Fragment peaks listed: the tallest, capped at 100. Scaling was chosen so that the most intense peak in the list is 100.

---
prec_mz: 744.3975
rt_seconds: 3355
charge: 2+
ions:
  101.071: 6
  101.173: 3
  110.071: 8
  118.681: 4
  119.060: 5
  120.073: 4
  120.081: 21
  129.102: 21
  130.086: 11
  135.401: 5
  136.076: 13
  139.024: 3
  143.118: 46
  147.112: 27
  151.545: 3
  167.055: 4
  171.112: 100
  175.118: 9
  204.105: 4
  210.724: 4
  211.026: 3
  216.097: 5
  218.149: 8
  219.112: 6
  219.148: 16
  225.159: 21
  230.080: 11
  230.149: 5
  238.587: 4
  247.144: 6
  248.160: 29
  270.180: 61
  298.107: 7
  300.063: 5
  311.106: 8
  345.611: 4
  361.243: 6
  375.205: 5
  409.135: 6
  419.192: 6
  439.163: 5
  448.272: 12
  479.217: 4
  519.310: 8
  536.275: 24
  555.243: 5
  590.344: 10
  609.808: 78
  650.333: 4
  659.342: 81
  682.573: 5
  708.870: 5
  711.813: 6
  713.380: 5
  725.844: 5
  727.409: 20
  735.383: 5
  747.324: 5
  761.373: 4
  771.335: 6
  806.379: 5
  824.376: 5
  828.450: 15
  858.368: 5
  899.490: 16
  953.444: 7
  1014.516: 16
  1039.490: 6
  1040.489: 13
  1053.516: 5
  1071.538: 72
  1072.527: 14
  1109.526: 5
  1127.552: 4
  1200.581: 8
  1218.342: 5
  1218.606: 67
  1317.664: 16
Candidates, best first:
#1 AVVFGDATHAASITK (prob. 0.99)
PTMs: none | Bonds covered: 14 of 14 | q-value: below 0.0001 | Species: Marchantia polymorpha | Order not fixed by the main ion series: none
Peaks accounted for:
immonium H: 110.071
immonium F: 120.081
y1-18: 129.102
y1-17: 130.086
a2: 143.118
y1: 147.112
b2: 171.112
internal VF-28: 219.148
y2-18: 230.149
internal VF: 247.144
y2: 248.160
b3: 270.180
y3: 361.243
internal VFGD: 419.192
y4: 448.272
y5: 519.310
y11^2: 536.275
y6: 590.344
y12^2: 609.808
y13-18^2: 650.333
y13^2: 659.342
y14^2: 708.870
y7: 727.409
precursor-18^2: 735.383
b8: 761.373
y8: 828.450
y9: 899.490
y10: 1014.516
y11-18: 1053.516
y11: 1071.538
b12-18: 1109.526
b12: 1127.552
y12-18: 1200.581
y12: 1218.606
y13: 1317.664

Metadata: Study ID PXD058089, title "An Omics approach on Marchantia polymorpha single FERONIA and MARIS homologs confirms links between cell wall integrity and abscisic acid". Sample source (organism): Marchantia polymorpha. Experimental condition: run type: fraction series; material: thallus with rhizoids; pooled conditions: Tak-1, Tak-2, Mpfer-1, Mpmri-1; extract: strong cation exchange fractionation; fraction: SCX fraction 8. Peptides were produced with trypsin as the protease. Peptides were fragmented with HCD and the spectra were recorded on Q Exactive Plus.